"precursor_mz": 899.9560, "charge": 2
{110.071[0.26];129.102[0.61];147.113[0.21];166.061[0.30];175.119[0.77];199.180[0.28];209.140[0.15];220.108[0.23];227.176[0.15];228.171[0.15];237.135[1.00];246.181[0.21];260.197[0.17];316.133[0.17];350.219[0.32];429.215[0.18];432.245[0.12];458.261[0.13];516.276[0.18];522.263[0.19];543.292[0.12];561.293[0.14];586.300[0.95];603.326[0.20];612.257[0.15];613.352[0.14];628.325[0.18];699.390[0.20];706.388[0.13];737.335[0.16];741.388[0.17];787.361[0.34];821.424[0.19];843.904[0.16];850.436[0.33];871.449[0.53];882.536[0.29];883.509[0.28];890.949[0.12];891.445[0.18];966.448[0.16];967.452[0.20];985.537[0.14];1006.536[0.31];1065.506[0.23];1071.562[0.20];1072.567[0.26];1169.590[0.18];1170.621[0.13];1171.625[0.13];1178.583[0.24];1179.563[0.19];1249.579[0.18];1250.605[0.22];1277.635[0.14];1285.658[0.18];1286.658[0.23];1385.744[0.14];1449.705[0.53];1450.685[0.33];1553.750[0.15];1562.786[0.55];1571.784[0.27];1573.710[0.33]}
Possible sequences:
  VHLGDVISIQPC(cam)PDVK with a sodium ion in place of a proton (+21.982 Da) (unlocalised) (very likely)
Source protein: Transitional endoplasmic reticulum ATPase (VCP, Q3ZBT1) | Residues: 94-109
Peak annotations: 147.11 [y(1) +K], 246.18 [y(2) +V], 737.34 [y(6)], 1065.51 [y(9) +SIQ], 1178.58 [y(10) +I], 1277.64 [y(11) +V], 1449.71 [y(13) +GD], 1562.79 [y(14) +L], 850.44 [y(15)²⁺ +H], 237.14 [b(2) +VH], 350.22 [b(3) +L], 522.26 [b(5) +GD], 1553.75 [b(14)], 129.10 [y(1)-H2O], 228.17 [y(2)-H2O], 603.33 [b(6)-H2O], 209.14 [a(2)], 890.95 [p-H2O²⁺], 891.45 [p-NH3²⁺], 110.07 [Imm-H]

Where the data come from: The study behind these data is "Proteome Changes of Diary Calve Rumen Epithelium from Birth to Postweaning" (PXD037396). Sample organism: Bos taurus. Conditions of this sample: strain: Holstein; material: rumen epithelium. The peptides result from digestion with trypsin. Fragmentation by HCD; spectra measured on Q Exactive HF.